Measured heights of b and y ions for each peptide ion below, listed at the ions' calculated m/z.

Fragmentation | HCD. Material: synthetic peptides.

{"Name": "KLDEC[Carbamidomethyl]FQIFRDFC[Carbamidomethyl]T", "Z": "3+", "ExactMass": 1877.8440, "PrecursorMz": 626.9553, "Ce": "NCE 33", "mzs": [120.066, 242.186, 280.096, 323.647, 357.213, 486.256, 646.286, 669.337, 698.293, 726.851, 793.355, 800.385, 845.361, 880.400, 921.413, 958.445, 1034.498, 1086.504], "intensities": [100, 7, 11, 5, 15, 9, 55, 4, 33, 47, 29, 24, 55, 5, 24, 36, 7, 7], "ion": ["y1", "b2", "y2", "b5^2", "b3", "b4", "b5", "b10^2", "y5", "b11^2", "b6", "b12^2", "y6", "b13^2", "b7", "y7", "b8", "y8"]}

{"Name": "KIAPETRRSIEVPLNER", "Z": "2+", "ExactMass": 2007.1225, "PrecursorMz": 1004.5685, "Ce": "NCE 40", "mzs": [175.119, 242.186, 304.162, 313.223, 418.204, 531.289, 539.319, 628.341, 640.366, 641.367, 684.889, 690.902, 727.410, 735.413, 739.428, 795.970, 796.468, 848.460, 852.991, 856.452, 883.979, 917.513, 969.536, 1056.568, 1152.685, 1212.670, 1281.727], "intensities": [100, 4, 13, 12, 7, 4, 2, 47, 3, 21, 5, 3, 55, 16, 5, 4, 12, 5, 11, 11, 3, 26, 15, 34, 6, 7, 7], "ion": ["y1", "b2", "y2", "b3", "y3", "y4", "b5", "y5", "b6", "b11^2", "y11^2", "b12^2", "y6", "y12^2", "b13^2", "b14^2", "b7", "y14^2", "b15^2", "y7", "y15^2", "b16^2", "y8", "y9", "b10", "y10", "b11"]}

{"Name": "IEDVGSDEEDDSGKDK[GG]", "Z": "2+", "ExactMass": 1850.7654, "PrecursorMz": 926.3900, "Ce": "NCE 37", "mzs": [243.134, 358.161, 504.278, 561.299, 648.331, 763.358, 878.385, 1007.428, 1136.470, 1251.497, 1338.529, 1395.551], "intensities": [47, 100, 24, 28, 52, 37, 26, 21, 20, 20, 19, 41], "ion": ["b2", "b3", "y3", "y4", "y5", "y6", "y7", "y8", "y9", "y10", "y11", "y12"]}

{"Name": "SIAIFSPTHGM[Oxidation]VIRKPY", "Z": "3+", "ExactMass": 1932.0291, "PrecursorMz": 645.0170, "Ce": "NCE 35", "mzs": [182.081, 201.123, 272.160, 279.134, 385.245, 407.229, 490.273, 558.803, 563.330, 609.327, 657.853, 676.414, 701.369, 774.903, 831.445, 866.964, 922.518, 979.539, 1116.598, 1217.646, 1314.699, 1401.731], "intensities": [15, 100, 81, 34, 5, 7, 3, 24, 12, 6, 47, 7, 34, 37, 10, 23, 3, 17, 5, 3, 5, 2], "ion": ["y1", "b2", "b3", "y2", "b4", "y3", "y8^2", "y9^2", "y4", "y10^2", "y11^2", "y5", "y12^2", "y13^2", "y14^2", "y15^2", "y7", "y8", "y9", "y10", "y11", "y12"]}

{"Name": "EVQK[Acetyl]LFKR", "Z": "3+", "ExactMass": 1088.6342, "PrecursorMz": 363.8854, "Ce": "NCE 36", "mzs": [175.119, 225.645, 282.187, 303.214, 367.240, 431.269, 450.282, 563.366, 733.472, 861.531], "intensities": [80, 5, 7, 41, 17, 2, 100, 91, 11, 1], "ion": ["y1", "y3^2", "y4^2", "y2", "y5^2", "y6^2", "y3", "y4", "y5", "y6"]}

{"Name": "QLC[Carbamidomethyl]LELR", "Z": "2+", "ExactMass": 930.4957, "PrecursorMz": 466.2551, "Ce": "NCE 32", "mzs": [175.119, 242.150, 288.203, 345.684, 402.181, 417.246, 530.330, 690.360, 803.444], "intensities": [27, 8, 54, 13, 1, 45, 57, 100, 12], "ion": ["y1", "b2", "y2", "y5^2", "b3", "y3", "y4", "y5", "y6"]}

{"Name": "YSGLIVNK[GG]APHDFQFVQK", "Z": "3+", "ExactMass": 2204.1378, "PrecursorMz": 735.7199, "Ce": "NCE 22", "mzs": [147.113, 251.103, 275.171, 308.124, 374.240, 421.208, 524.764, 534.292, 573.291, 608.809, 633.361, 705.362, 729.878, 786.900, 836.434, 892.976, 911.462, 949.518, 978.029, 1021.545, 1060.579, 1145.574, 1216.611], "intensities": [5, 10, 3, 14, 2, 20, 2, 12, 5, 5, 7, 3, 9, 47, 100, 77, 5, 6, 30, 13, 3, 12, 3], "ion": ["y1", "b2", "y2", "b3", "y3", "b4", "y8^2", "b5", "y9^2", "y10^2", "b6", "b12^2", "y11^2", "y12^2", "y13^2", "y14^2", "y7", "y15^2", "y16^2", "y17^2", "b9", "y9", "y10"]}

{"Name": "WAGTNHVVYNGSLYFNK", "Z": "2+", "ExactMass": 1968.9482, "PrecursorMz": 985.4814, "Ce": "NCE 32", "mzs": [147.113, 261.156, 408.224, 571.287, 667.295, 766.363, 771.404, 828.425, 856.923, 865.432, 942.468, 1028.495, 1105.531, 1142.538, 1199.559, 1204.600, 1286.591, 1303.668, 1399.675, 1440.727, 1562.739], "intensities": [31, 81, 100, 52, 57, 91, 20, 35, 22, 48, 31, 36, 57, 18, 21, 89, 25, 42, 34, 33, 31], "ion": ["y1", "y2", "y3", "y4", "b6", "b7", "y6", "y7", "y15^2", "b8", "y8", "b9", "y9", "b10", "b11", "y10", "b12", "y11", "b13", "y12", "b14"]}

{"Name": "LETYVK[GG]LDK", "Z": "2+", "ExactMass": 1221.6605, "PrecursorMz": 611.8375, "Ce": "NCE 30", "mzs": [147.113, 243.134, 262.140, 344.182, 375.224, 440.250, 490.774, 555.295, 606.313, 617.362, 716.430, 848.451, 879.493, 980.541, 1109.584], "intensities": [5, 52, 8, 12, 11, 3, 8, 2, 6, 33, 39, 2, 33, 100, 17], "ion": ["y1", "b2", "y2", "b3", "y3", "y6^2", "y7^2", "y8^2", "b5", "y4", "y5", "b6", "y6", "y7", "y8"]}

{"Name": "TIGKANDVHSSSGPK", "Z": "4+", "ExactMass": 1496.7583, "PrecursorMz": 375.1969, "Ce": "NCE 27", "mzs": [147.113, 215.139, 244.166, 301.187, 350.175, 388.219, 399.709, 409.542, 428.549, 457.222, 466.244, 475.251, 514.244, 549.762, 562.283, 613.810, 642.321, 699.342, 798.410, 799.431, 913.437], "intensities": [8, 13, 12, 7, 32, 11, 45, 13, 100, 9, 32, 15, 20, 94, 58, 7, 29, 31, 4, 3, 3], "ion": ["y1", "b2", "y2", "y3", "y7^2", "y4", "y8^2", "y12^3", "y13^3", "y9^2", "y14^3", "y5", "y10^2", "y11^2", "y6", "y12^2", "y13^2", "y7", "y8", "b8", "y9"]}